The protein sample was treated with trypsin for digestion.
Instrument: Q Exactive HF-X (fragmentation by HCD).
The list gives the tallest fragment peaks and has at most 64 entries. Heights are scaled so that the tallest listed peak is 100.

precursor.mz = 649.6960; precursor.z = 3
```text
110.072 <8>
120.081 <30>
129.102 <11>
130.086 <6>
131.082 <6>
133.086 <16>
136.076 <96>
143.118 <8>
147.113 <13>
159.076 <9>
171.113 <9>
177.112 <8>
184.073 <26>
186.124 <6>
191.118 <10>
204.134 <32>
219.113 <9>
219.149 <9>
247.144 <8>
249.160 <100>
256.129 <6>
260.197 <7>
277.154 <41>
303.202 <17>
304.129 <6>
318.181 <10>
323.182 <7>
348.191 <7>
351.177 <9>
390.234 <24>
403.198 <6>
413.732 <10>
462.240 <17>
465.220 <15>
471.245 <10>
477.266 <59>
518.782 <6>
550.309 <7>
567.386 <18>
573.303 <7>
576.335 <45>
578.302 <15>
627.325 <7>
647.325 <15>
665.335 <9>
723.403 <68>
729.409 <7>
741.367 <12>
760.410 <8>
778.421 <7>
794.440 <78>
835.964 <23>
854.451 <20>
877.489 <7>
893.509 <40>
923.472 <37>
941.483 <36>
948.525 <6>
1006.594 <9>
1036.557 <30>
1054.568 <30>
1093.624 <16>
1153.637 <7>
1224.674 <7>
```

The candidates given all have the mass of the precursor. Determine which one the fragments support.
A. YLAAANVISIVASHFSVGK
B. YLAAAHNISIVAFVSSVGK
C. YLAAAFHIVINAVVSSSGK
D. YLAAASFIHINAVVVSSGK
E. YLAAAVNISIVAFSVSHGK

(B)
Ion types: b and y; matched: 8 for A, 23 for B, 7 for C, 8 for D and 6 for E.

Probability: 0.99
Peak identities: {"110.072": "H immonium", "120.081": "F immonium", "129.102": "y1-H2O", "130.086": "y1-NH3", "136.076": "Y immonium", "143.118": "VA-CO internal", "147.113": "y1", "171.113": "VA internal", "186.124": "y2-H2O", "191.118": "AF-CO internal", "204.134": "y2", "219.113": "AF internal", "219.149": "FV-CO internal", "247.144": "FV internal", "249.160": "a2", "277.154": "b2", "303.202": "y3", "318.181": "VAF internal", "348.191": "b3", "351.177": "AAAH internal", "390.234": "y4", "462.240": "b9-H2O²⁺", "471.245": "b9²⁺", "477.266": "y5", "518.782": "b10-H2O²⁺", "576.335": "y6", "627.325": "b6", "723.403": "y7", "729.409": "y14²⁺", "741.367": "b7", "794.440": "y8", "835.964": "y17²⁺", "854.451": "b8", "893.509": "y9", "923.472": "b9-H2O", "941.483": "b9", "1006.594": "y10", "1036.557": "b10-H2O", "1054.568": "b10", "1093.624": "y11", "1153.637": "b11", "1224.674": "b12"}